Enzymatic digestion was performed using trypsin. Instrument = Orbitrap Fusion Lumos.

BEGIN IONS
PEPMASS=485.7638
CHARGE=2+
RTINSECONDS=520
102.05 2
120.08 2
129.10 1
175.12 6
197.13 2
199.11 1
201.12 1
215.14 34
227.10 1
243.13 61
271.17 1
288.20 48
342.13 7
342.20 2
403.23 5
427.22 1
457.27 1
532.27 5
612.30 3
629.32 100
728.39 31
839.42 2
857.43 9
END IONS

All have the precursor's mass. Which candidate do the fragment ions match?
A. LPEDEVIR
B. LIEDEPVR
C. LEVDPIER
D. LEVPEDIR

The answer is D, LEVPEDIR.

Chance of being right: 99%
Fragment assignments:
E immonium	102.05
y1	175.12
internal VP	197.13
internal PE-CO	199.11
a2	215.14
internal PE	227.10
b2	243.13
y2-NH3	271.17
y2	288.20
internal PED	342.13
b3	342.20
y3	403.23
y4	532.27
y5-NH3	612.30
y5	629.32
y6	728.39
y7-H2O	839.42
y7	857.43